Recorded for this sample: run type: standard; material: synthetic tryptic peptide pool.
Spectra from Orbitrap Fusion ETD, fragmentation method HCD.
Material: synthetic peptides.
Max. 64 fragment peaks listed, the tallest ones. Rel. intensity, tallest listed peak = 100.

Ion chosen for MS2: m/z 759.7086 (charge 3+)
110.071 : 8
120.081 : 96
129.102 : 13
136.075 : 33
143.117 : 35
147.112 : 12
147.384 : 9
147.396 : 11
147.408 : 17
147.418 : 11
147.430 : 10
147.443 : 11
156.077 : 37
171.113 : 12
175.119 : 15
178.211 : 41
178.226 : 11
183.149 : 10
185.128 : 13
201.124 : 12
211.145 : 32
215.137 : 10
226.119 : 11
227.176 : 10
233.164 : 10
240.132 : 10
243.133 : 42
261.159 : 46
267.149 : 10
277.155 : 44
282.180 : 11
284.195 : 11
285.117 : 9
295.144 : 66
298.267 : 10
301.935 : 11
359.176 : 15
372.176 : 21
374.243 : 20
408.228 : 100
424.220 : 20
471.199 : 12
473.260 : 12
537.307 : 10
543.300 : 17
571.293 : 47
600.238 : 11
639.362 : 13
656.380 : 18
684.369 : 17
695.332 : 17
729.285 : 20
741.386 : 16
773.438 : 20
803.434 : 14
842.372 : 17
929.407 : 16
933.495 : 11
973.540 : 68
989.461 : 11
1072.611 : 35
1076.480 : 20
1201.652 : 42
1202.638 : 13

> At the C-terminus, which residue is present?
The residue is histidine (H).

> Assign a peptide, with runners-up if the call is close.
* GLLTFRDVAVEFSLEEWEH [99%]

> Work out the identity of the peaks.
110.071 [immonium H], 120.081 [immonium F], 143.117 [a2], 156.077 [y1], 171.113 [b2], 284.195 [b3], 285.117 [y2], 372.176 [int(LEE)], 471.199 [y3], 600.238 [y4], 729.285 [y5], 803.434 [b7], 842.372 [y6], 929.407 [y7], 973.540 [b9], 1072.611 [b10], 1076.480 [y8], 1201.652 [b11], 1202.638 [b11 isotope]

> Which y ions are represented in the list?
y1, y2, y3, y4, y5, y6, y7 and y8.

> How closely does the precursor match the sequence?
Error -3.2 ppm vs. calculated m/z 759.7111.

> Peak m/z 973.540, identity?
The ion at m/z 973.540 is b9, corresponding to the first 9 residues (GLLTFRDVA), charge 1+.